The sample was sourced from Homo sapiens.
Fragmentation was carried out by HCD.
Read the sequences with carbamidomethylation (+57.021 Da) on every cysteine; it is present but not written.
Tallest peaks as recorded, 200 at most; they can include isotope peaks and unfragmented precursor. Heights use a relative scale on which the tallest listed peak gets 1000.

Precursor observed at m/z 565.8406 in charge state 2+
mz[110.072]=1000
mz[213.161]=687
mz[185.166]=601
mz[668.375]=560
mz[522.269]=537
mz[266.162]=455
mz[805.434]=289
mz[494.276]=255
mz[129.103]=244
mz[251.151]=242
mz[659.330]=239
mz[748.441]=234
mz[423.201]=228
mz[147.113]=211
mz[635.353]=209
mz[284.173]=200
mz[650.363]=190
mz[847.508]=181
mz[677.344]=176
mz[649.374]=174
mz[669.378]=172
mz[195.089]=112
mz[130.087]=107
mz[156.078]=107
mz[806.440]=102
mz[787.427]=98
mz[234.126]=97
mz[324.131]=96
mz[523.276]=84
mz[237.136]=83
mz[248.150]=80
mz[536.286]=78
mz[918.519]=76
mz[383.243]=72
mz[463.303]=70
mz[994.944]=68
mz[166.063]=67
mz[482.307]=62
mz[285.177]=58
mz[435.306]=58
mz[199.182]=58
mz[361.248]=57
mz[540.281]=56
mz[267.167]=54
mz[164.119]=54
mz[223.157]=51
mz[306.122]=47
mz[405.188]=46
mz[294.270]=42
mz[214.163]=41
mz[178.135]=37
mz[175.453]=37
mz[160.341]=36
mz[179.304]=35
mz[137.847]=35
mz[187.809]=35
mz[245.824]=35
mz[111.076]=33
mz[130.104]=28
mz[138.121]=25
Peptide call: VLIHGEVVHK
Estimated confidence: 99%
Alternatives: none close
Elemental formula: C52H87N15O13 | Calculated mass: 1129.6608 Da | Explained intensity: 72% | Backbone bonds with an ion: 7 of 9 | Protein: Phytanoyl-CoA dioxygenase domain-containing protein 1 (PHYHD1, Q5SRE7) | Residues: 238-247 | Species: Homo sapiens | Order taken from the database: V1-L2, G5-E6
Peak annotations: 110.072 H immonium, 111.076 H immonium isotope, 129.103 y1-H2O+, 130.087 y1-NH3+, 147.113 y1+, 185.166 a2+, 195.089 int. HG, 213.161 b2+, 214.163 b2+ isotope, 223.157 int. IH-CO, 237.136 int. VH, 251.151 int. IH, 266.162 y2-H2O+, 267.167 y2-H2O+ isotope, 284.173 y2+, 285.177 y2+ isotope, 306.122 int. HGE-H2O, 324.131 int. HGE, 383.243 y3+, 423.201 int. HGEV, 435.306 a4+, 463.303 b4+, 482.307 y4+, 649.374 b6+, 650.363 y6-H2O+, 668.375 y6+, 669.378 y6+ isotope, 748.441 b7+, 787.427 y7-H2O+, 805.434 y7+, 806.440 y7+ isotope, 847.508 b8+, 918.519 y8+